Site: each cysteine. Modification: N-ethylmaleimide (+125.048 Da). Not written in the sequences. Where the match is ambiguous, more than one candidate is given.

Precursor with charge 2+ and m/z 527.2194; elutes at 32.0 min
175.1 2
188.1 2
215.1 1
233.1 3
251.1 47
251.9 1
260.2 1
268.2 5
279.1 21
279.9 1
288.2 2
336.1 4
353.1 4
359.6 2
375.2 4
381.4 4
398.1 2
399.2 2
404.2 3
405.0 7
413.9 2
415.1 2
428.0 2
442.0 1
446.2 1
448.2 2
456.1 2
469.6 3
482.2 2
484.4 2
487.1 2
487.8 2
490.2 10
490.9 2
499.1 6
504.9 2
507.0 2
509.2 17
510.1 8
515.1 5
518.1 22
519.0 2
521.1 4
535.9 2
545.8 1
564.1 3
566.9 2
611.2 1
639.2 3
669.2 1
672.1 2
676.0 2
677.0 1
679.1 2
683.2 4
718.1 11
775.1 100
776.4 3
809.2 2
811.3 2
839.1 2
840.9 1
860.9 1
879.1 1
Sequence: DYGCDSLR
Certainty: 99%
Modified residues: only the fixed ones
Molecular formula: C43H64N12O17S
Calculated monoisotopic mass: 1052.4233 Da
Backbone bonds with an ion: 6 of 7
Observed mass: 1052.424 Da
Order not fixed by the main ion series: L7-R8
Labelled peaks: 251.1 [a2]; 279.1 [b2]; 288.2 [y2]; 336.1 [b3]; 375.2 [y3]; 469.6 [y7++]; 490.2 [y4]; 518.1 [parent-H2O++]; 564.1 [b4]; 718.1 [y5]; 775.1 [y6]

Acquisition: Proteins were digested with trypsin. Mass spectrometer Orbitrap Fusion Lumos, fragmentation CID. Fragment tolerance: 0.5 m/z.